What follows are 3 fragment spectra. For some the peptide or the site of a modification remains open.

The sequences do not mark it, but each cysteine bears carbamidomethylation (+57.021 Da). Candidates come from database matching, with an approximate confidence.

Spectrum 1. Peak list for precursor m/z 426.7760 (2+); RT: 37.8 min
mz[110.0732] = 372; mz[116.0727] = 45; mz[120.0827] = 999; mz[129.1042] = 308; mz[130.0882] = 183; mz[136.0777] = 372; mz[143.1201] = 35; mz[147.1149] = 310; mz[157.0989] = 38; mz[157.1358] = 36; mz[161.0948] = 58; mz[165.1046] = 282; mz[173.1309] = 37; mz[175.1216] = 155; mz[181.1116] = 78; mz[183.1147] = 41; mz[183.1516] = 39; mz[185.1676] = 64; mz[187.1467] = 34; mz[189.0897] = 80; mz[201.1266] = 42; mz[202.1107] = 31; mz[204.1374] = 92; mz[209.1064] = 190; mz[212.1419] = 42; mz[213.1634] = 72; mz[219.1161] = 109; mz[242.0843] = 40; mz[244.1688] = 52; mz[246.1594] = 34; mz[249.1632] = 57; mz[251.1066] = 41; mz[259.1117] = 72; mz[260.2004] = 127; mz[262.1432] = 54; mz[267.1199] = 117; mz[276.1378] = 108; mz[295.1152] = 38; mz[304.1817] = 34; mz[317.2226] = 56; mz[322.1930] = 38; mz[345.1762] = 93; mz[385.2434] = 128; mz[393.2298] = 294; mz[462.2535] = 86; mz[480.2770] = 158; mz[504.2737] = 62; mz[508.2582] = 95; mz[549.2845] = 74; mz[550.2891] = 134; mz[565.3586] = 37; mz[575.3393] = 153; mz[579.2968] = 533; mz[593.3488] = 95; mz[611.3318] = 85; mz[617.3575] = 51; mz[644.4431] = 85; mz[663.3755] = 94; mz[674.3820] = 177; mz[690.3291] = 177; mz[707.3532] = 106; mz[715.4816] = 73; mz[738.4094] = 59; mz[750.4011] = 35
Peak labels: 110.0732 is Imm-H, 129.1042 is y1-H2O, 130.0882 is y1-NH3, 147.1149 is y1, 181.1116 is a2, 209.1064 is b2, 260.2004 is y2, 304.1817 is b3-H2O, 322.1930 is b3, 393.2298 is b4, 462.2535 is b5-H2O, 575.3393 is b6-H2O, 593.3488 is b6, 644.4431 is y6, 715.4816 is y7
Best hit: HALASILK [99%]
Modifications: none | Chemical formula: C39H69N11O10 | Precursor error: +17.1 ppm | Bond coverage: 6 of 7 | Protein match: Enolase (eno, A0A1D2K5L8) | Taxon: Brochothrix thermosphacta

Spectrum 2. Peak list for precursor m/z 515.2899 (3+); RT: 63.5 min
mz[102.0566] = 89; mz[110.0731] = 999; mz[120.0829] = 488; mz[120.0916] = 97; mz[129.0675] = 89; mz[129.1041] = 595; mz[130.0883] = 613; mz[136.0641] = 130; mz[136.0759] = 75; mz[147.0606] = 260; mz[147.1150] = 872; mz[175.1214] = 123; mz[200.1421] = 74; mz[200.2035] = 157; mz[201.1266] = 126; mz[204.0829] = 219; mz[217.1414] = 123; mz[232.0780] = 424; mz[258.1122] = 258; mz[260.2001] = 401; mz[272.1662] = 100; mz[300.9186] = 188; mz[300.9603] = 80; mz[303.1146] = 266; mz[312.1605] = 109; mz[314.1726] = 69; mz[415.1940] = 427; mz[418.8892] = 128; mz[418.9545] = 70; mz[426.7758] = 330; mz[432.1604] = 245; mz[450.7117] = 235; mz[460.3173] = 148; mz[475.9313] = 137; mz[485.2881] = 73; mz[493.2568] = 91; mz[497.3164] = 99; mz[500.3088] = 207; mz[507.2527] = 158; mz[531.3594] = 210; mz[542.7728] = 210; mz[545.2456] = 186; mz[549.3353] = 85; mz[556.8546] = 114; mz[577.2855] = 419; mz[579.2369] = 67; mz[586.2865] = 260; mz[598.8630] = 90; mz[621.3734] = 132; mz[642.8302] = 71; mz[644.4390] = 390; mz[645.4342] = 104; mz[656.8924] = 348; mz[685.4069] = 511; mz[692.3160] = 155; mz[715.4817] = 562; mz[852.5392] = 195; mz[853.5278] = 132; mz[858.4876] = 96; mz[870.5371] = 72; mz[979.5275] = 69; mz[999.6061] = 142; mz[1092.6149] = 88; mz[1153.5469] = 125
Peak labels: 102.0566 is Imm-E, 110.0731 is Imm-H, 120.0829 is Imm-F, 129.0675 is internal GA, 129.1041 is y1-H2O, 130.0883 is y1-NH3, 147.0606 is a1, 147.1150 is y1, 201.1266 is internal SI, 204.0829 is a2, 232.0780 is b2, 258.1122 is internal GAE, 260.2001 is y2, 272.1662 is internal LAS, 303.1146 is b3, 314.1726 is internal AEI, 415.1940 is b7²⁺, 426.7758 is y8²⁺, 432.1604 is b4, 450.7117 is b8²⁺, 460.3173 is y4, 500.3088 is y9²⁺, 507.2527 is b9²⁺, 531.3594 is y5, 542.7728 is b10²⁺, 545.2456 is b5, 556.8546 is y10²⁺, 577.2855 is b11-H2O²⁺, 586.2865 is b11²⁺, 621.3734 is y11²⁺, 642.8302 is b12²⁺, 644.4390 is y6, 656.8924 is y12²⁺, 685.4069 is y13²⁺, 692.3160 is b6, 715.4817 is y7, 852.5392 is y8, 999.6061 is y9, 1153.5469 is b11-H2O
Best hit: (+43.01)-MGAEIFHALASILK [75%]

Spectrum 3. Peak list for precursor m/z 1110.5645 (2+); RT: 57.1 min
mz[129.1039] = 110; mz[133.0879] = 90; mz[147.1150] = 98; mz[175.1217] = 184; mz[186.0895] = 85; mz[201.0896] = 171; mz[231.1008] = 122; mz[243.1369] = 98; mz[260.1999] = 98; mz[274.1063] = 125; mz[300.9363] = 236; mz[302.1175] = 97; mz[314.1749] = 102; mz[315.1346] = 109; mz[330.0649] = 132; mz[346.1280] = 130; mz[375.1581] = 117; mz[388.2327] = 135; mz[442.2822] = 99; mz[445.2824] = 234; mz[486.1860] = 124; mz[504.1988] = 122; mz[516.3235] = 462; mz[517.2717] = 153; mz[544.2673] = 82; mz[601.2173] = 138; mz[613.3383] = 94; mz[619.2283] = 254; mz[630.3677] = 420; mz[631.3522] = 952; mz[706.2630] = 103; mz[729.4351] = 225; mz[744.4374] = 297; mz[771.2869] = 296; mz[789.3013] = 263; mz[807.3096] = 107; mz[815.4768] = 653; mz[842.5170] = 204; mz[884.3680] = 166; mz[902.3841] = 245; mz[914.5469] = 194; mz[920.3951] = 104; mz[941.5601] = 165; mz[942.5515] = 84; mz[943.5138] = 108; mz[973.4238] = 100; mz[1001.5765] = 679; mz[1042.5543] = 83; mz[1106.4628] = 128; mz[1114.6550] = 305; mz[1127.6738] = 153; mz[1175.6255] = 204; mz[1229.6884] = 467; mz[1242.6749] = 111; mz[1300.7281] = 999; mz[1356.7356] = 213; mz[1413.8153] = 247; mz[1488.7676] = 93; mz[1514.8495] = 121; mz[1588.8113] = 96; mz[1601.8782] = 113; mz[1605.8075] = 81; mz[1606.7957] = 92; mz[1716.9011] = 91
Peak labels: 129.1039 is y1-H2O, 147.1150 is y1, 186.0895 is internal GQ, 231.1008 is internal ET, 260.1999 is y2, 274.1063 is b3, 346.1280 is internal TED, 375.1581 is b4, 445.2824 is y4, 486.1860 is b5-H2O, 504.1988 is b5, 516.3235 is y5, 601.2173 is b6-H2O, 619.2283 is b6, 631.3522 is y6, 706.2630 is b7, 744.4374 is y7, 789.3013 is b8-H2O, 807.3096 is b8, 815.4768 is y8, 902.3841 is b9-H2O, 914.5469 is y9, 920.3951 is b9, 973.4238 is b10-H2O, 1001.5765 is y10, 1106.4628 is b11, 1114.6550 is y11, 1229.6884 is y12, 1300.7281 is y13, 1413.8153 is y14, 1514.8495 is y15, 1601.8782 is y16, 1716.9011 is y17
Best hit: SGETEDSTIADISVALN(+0.98)AGQIK [95%]
Modifications: deamidation on N17 | Chemical formula: C92H154N24O39 | Precursor error: +15.3 ppm | Bond coverage: 18 of 21 | Protein match: Enolase (eno, A0A1D2K5L8) | Taxon: Brochothrix thermosphacta

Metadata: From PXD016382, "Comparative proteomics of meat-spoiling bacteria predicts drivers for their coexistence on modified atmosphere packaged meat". Conditions of this sample: material: bacterial cells; medium: meat simulation medium; time: exponential growth phase. Proteins were subjected to digestion with trypsin. Tandem mass spectra were obtained on Q Exactive HF-X by means of HCD fragmentation.